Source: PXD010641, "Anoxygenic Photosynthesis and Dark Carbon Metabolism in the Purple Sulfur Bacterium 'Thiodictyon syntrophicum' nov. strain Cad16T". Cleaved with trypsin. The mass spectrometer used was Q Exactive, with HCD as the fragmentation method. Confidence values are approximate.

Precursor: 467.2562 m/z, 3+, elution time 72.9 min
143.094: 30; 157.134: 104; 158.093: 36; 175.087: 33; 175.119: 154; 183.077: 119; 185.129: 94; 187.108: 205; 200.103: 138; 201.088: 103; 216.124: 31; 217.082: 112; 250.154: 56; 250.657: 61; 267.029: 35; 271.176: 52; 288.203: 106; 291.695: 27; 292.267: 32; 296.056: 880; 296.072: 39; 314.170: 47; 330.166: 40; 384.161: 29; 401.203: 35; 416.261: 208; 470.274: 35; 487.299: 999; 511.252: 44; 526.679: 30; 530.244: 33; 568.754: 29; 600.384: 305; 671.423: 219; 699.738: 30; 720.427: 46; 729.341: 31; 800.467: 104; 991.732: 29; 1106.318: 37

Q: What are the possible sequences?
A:
1. AQSELAEAIAQLR - 0.99

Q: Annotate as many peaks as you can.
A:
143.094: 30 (n/a); 157.134: 104 (LA-CO internal); 158.093: 36 (y1-NH3); 175.087: 33 (n/a); 175.119: 154 (y1); 183.077: 119 (b2-NH3); 185.129: 94 (LA internal); 187.108: 205 (n/a); 200.103: 138 (b2); 201.088: 103 (AE internal); 216.124: 31 (n/a); 217.082: 112 (SE internal); 250.154: 56 (n/a); 250.657: 61 (n/a); 267.029: 35 (n/a); 271.176: 52 (y2-NH3); 288.203: 106 (y2); 291.695: 27 (n/a); 292.267: 32 (n/a); 296.056: 880 (n/a); 296.072: 39 (n/a); 314.170: 47 (ELA internal); 330.166: 40 (SEL internal); 384.161: 29 (n/a); 401.203: 35 (SELA internal); 416.261: 208 (y3); 470.274: 35 (y4-NH3); 487.299: 999 (y4); 511.252: 44 (b5-H2O); 526.679: 30 (n/a); 530.244: 33 (n/a); 568.754: 29 (n/a); 600.384: 305 (y5); 671.423: 219 (y6); 699.738: 30 (n/a); 720.427: 46 (n/a); 729.341: 31 (b7); 800.467: 104 (y7); 991.732: 29 (n/a); 1106.318: 37 (n/a)

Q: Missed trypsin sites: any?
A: No, none.

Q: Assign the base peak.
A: The signal at m/z 487.299 corresponds to y4, namely the last 4 residues (AQLR), charge 1+.

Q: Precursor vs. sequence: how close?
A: Expected m/z 467.2562; deviation +0.1 ppm.

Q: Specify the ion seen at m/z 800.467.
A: The ion y7 accounts for m/z 800.467: the last 7 residues (EAIAQLR), charge 1+.